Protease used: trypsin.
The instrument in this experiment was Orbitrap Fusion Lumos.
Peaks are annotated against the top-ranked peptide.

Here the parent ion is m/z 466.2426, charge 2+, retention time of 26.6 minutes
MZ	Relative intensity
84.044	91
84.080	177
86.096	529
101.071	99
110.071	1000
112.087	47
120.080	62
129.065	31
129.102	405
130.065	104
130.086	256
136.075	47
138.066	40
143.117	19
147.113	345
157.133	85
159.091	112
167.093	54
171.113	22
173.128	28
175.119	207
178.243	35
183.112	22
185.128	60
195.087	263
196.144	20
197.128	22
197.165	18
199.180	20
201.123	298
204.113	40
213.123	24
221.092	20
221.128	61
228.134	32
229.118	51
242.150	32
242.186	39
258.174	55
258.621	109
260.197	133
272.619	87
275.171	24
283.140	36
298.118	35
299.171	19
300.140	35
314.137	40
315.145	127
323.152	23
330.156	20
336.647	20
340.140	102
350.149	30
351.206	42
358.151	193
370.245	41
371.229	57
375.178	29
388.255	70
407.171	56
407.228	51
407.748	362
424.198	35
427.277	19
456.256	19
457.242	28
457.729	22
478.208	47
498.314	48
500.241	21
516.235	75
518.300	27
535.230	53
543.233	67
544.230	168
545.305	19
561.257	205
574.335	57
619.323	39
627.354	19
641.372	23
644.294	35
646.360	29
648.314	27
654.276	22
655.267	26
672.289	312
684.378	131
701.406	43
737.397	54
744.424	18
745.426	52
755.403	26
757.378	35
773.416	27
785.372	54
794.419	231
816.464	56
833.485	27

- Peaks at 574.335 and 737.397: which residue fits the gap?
  The peaks are 163.062 apart, matching tyrosine (Y) with residue mass 163.063.

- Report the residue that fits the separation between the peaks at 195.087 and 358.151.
  Spacing 163.064 -> tyrosine (Y), residue mass 163.063.

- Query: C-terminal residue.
  Lysine [K].

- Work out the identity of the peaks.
  110.071: imm(H)
86.096: imm(L/I)
129.102: y1-H2O
147.113: y1
672.289: b5
195.087: b2
130.086: y1-NH3
794.419: y6
358.151: b3
84.080: imm(K-NH3)
544.230: b4
260.197: y2
315.145: int(WQ)
159.091: imm(W)
340.140: b3-H2O
101.071: imm(Q)
84.044: imm(Q-NH3)
272.619: b4 2+
516.235: a4
388.255: y3
574.335: y4
371.229: y3-NH3
407.171: int(GYW)
737.397: y5
167.093: a2
785.372: b6
535.230: int(GYWQ)
136.075: imm(Y)
478.208: int(YWQ)
370.245: y3-H2O
242.186: y2-H2O
644.294: a5
757.378: a6
242.150: int(QL)
350.149: int(YW)
457.242: precursor-H2O 2+
655.267: b5-NH3
654.276: b5-H2O
457.729: precursor-NH3 2+
336.647: b5 2+
221.092: int(GY)
330.156: a3

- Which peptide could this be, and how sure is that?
  HGYWQLK
Confidence in the match: 99%

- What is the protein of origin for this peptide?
  DUF3078 domain-containing protein (PI172_0891, A0AAD1BHD7), residues 409 to 415; the same sequence is also encoded elsewhere (other genes: 13).